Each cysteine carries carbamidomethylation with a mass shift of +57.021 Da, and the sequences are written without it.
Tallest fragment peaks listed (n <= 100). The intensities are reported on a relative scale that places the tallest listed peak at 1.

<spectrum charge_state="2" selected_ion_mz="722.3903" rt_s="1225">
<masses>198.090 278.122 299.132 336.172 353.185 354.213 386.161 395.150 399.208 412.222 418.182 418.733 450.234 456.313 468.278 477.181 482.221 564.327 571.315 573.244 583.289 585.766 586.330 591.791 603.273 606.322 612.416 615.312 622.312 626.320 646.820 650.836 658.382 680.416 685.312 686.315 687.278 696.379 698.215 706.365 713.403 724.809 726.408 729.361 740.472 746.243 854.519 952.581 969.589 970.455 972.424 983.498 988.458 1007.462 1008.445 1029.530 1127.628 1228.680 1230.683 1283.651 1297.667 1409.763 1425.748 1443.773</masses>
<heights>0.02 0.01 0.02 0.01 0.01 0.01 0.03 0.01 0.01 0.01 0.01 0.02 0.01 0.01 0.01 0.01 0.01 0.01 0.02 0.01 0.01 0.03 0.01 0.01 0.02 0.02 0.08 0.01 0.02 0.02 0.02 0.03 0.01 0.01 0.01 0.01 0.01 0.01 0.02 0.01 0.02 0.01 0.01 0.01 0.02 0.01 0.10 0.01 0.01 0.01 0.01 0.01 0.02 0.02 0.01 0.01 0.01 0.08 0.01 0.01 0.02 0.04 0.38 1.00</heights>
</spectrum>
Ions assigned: 198.090 b2-H2O | 299.132 b3-H2O | 456.313 y4 | 477.181 b4 | 564.327 y9²⁺ | 573.244 b5-NH3 | 606.322 y10-NH3²⁺ | 612.416 y5 | 687.278 b6-NH3 | 740.472 y6 | 854.519 y7 | 970.455 b8-H2O | 988.458 b8 | 1127.628 y9 | 1228.680 y10 | 1297.667 b11 | 1443.773 parent
Candidate: QSTCINQRPLVK [99%]
Modifications: only the fixed ones
Formula: C60H106N20O19S
Calculated monoisotopic mass: 1442.7664 Da
Cleavages seen: 8 of 11
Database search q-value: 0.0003
Taxon: Caulobacter vibrioides
Observed mass: 1442.766 Da
Termini: one end was not made by the enzyme

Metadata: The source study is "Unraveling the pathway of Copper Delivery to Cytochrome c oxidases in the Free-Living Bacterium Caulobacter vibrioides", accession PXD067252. Material from Caulobacter vibrioides NA1000 was analysed. The sample: strain: NA1000; material: whole cells. The proteins underwent trypsin digestion. The spectra were recorded on timsTOF Pro.